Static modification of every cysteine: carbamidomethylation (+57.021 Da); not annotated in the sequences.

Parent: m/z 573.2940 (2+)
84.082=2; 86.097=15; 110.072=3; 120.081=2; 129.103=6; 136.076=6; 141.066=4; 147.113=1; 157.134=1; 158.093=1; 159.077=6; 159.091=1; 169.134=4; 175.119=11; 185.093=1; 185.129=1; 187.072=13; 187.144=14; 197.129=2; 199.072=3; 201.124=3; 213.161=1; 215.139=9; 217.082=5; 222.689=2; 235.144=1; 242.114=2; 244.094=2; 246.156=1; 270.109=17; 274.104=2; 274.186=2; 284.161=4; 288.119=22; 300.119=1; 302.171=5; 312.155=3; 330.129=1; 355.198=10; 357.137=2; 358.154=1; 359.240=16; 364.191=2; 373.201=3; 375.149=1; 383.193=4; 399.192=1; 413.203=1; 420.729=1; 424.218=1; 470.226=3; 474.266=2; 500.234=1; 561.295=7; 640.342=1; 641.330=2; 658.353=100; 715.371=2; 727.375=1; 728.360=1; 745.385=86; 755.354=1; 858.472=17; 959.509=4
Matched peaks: 658.353 y6, 745.385 y7, 288.119 b3, 270.109 b3-H2O, 858.472 y8, 359.240 y3, 86.097 imm. L/I, 187.144 internal TL-CO, 187.072 b2, 175.119 y1, 215.139 internal TL, 561.295 y5, 159.077 a2, 217.082 internal DT, 302.171 internal TLS, 284.161 internal TLS-H2O, 959.509 y9, 383.193 b4-H2O, 201.124 internal LS, 470.226 b5-H2O, 199.072 internal DT-H2O, 364.191 y7-H2O^2, 641.330 y6-NH3, 474.266 y4, 197.129 internal TL-H2O, 185.093 internal SP, 300.119 internal PSD, 158.093 y1-NH3, 727.375 y7-H2O, 413.203 internal PSDL, 728.360 y7-NH3, 157.134 internal LA-CO, 246.156 y2, 420.729 y8-H2O^2, 640.342 y6-H2O, 185.129 internal LA
First choice: ADTLSPSDLAR
Certainty: secure
Mods: none
Mass error: +0.9 ppm
Explained intensity: 85%
Cleavages seen: 9 of 10
Source protein: Septin-type G domain-containing protein (BJF96_g1481, A0A2J8FKX2)
Residues: 180-190
Residues whose order the peaks leave open: A1-D2

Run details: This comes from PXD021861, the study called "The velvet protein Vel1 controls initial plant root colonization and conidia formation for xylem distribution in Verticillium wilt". The sample originates from Verticillium dahliae JR2. The digesting enzyme was trypsin. MS instrument: Q Exactive HF. These are deconvoluted peaks, so an ion of higher charge, the precursor included, can appear at its 1+ m/z.